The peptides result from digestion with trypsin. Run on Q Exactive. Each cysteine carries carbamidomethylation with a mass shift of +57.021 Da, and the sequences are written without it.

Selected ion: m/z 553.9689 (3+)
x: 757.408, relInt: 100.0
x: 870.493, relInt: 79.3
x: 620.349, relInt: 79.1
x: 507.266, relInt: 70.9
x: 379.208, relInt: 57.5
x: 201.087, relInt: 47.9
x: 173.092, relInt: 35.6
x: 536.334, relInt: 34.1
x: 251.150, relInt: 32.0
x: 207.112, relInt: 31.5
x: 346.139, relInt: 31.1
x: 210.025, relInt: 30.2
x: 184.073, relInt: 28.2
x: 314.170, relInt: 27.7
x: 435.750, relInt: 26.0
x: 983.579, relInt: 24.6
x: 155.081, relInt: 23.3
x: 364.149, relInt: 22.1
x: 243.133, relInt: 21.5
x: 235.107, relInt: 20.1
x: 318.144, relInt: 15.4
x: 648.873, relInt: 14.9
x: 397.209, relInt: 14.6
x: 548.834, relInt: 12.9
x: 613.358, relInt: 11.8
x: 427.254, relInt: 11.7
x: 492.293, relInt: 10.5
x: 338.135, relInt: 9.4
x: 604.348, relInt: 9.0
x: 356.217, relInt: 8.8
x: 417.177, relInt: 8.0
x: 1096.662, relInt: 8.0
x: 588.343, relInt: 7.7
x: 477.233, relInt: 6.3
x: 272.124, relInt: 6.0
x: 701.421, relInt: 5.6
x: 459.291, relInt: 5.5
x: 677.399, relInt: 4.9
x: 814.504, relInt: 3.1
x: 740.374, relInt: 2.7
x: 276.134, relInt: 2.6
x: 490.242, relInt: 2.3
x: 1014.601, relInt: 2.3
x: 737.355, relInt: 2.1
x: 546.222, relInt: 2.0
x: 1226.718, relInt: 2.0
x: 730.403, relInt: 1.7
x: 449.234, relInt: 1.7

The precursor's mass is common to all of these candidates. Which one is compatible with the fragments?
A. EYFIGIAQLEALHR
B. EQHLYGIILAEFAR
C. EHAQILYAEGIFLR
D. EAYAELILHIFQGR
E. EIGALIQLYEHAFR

The answer is EAYAELILHIFQGR, option D.

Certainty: 99%
Assignments: {"173.092": "a2", "201.087": "b2", "207.112": "internal AY-CO", "235.107": "internal AY", "243.133": "internal EL", "251.150": "internal LH", "276.134": "internal FQ", "314.170": "internal AEL", "346.139": "b3-H2O", "356.217": "internal ELI", "364.149": "b3", "379.208": "y6++", "417.177": "b4-H2O", "427.254": "internal AELI", "435.750": "y7++", "477.233": "internal YAEL", "490.242": "y4-NH3", "492.293": "y8++", "507.266": "y4", "546.222": "b5-H2O", "548.834": "y9++", "604.348": "y10-H2O++", "613.358": "y10++", "620.349": "y5", "648.873": "y11++", "730.403": "y12++", "757.408": "y6", "870.493": "y7", "983.579": "y8", "1096.662": "y9"}